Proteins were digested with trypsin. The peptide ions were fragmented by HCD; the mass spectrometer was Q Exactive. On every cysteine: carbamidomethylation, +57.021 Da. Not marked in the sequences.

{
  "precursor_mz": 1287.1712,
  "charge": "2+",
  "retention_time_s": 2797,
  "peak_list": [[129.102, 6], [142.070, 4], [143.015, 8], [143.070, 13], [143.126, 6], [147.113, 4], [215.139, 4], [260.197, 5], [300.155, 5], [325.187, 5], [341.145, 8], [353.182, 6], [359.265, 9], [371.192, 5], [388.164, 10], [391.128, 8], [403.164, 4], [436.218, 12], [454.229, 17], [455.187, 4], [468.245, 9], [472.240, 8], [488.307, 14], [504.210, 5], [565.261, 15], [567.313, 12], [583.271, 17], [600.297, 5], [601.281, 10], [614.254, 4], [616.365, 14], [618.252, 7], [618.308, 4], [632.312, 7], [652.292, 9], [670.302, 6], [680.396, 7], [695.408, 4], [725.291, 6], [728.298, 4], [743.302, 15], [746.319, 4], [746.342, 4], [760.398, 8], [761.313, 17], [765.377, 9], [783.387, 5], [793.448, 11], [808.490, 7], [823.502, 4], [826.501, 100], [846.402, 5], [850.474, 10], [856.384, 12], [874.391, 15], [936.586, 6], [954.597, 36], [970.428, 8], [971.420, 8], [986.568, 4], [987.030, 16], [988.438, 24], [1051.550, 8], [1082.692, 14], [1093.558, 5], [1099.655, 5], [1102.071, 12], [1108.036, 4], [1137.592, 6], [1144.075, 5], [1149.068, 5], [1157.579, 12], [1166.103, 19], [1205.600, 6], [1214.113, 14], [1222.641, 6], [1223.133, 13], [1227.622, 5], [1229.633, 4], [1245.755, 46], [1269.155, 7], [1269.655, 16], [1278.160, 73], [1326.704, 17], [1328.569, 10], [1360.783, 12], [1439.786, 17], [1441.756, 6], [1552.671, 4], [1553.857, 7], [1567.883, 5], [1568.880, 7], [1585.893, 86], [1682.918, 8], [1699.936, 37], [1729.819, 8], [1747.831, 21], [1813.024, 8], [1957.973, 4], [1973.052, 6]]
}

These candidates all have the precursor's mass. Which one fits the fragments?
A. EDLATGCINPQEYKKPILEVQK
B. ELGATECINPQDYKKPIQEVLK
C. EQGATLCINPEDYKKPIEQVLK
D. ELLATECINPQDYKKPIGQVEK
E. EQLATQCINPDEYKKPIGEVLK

ELGATECINPQDYKKPIQEVLK, listed as B.

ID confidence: confident
Peaks accounted for:
- y1-H2O, 129.102
- y1, 147.113
- a2, 215.139
- y2, 260.197
- b3, 300.155
- int(INP), 325.187
- int(PQD), 341.145
- b4-H2O, 353.182
- y3, 359.265
- b4, 371.192
- int(CIN), 388.164
- int(TEC), 391.128
- int(ECI), 403.164
- b5-H2O, 454.229
- int(NPQD), 455.187
- int(PIQE), 468.245
- b5, 472.240
- y4, 488.307
- int(TECI), 504.210
- int(PIQEV), 567.313
- b6-H2O, 583.271
- b6, 601.281
- y5, 616.365
- int(PIQEVL), 680.396
- b7-H2O, 743.302
- int(PQDYKK), 760.398
- b7, 761.313
- y13^2, 793.448
- y7-H2O, 808.490
- y7, 826.501
- a8, 846.402
- y14^2, 850.474
- b8-H2O, 856.384
- b8, 874.391
- y8-H2O, 936.586
- y8, 954.597
- b9-H2O, 970.428
- b9-NH3, 971.420
- y16^2, 987.030
- b9, 988.438
- y17^2, 1051.550
- y9, 1082.692
- y18-NH3^2, 1093.558
- y18^2, 1102.071
- b19^2, 1108.036
- y19^2, 1137.592
- b20-NH3^2, 1149.068
- b20^2, 1157.579
- y20^2, 1166.103
- b21-NH3^2, 1205.600
- b21^2, 1214.113
- y21^2, 1222.641
- y21^2+i, 1223.133
- y10, 1245.755
- precursor-H2O^2, 1278.160
- b12, 1328.569
- y11, 1360.783
- y13-H2O, 1567.883
- y13-H2O+i, 1568.880
- y13, 1585.893
- y14-NH3, 1682.918
- y14, 1699.936
- b15-H2O, 1729.819
- b15, 1747.831
- y15, 1813.024
- b17, 1957.973
- y16, 1973.052